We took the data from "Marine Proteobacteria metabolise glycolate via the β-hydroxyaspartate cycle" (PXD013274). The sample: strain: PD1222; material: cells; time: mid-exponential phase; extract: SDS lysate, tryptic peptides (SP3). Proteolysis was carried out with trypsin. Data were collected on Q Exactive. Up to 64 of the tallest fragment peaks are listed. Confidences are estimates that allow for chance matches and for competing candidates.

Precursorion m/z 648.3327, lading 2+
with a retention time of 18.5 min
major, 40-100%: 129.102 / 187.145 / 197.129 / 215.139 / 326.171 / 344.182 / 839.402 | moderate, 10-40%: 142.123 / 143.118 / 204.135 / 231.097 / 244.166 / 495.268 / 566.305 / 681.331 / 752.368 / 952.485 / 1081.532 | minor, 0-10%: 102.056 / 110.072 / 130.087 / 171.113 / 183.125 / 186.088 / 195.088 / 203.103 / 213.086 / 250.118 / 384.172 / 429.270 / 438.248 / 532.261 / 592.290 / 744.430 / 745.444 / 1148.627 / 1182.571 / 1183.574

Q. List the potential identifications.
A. ITEISADAGPHGK
Chance of being right: 99%
Could also be: n/a

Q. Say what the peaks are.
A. 102.056 = immonium E | 110.072 = immonium H | 129.102 = y1-H2O+ | 130.087 = y1-NH3+ | 187.145 = a2+ | 195.088 = internal-HG | 197.129 = b2-H2O+ | 203.103 = internal-TE-CO | 204.135 = y2+ | 213.086 = internal-TE-H2O | 215.139 = b2+ | 231.097 = internal-TE | 326.171 = b3-H2O+ | 344.182 = b3+ | 438.248 = y4+ | 495.268 = y5+ | 532.261 = y11-H2O++ | 566.305 = y6+ | 681.331 = y7+ | 752.368 = y8+ | 839.402 = y9+ | 952.485 = y10+ | 1081.532 = y11+ | 1182.571 = y12+ | 1183.574 = y12+ M+1

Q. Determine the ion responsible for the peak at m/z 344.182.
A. The ion b3+ accounts for m/z 344.182: the first 3 residues (ITE), charge 1+.

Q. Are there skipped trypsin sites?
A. Zero missed sites.

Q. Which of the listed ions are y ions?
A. y2, y4, y5, y6, y7, y8, y9, y10, y11 and y12.

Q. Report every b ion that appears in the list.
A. b2 and b3.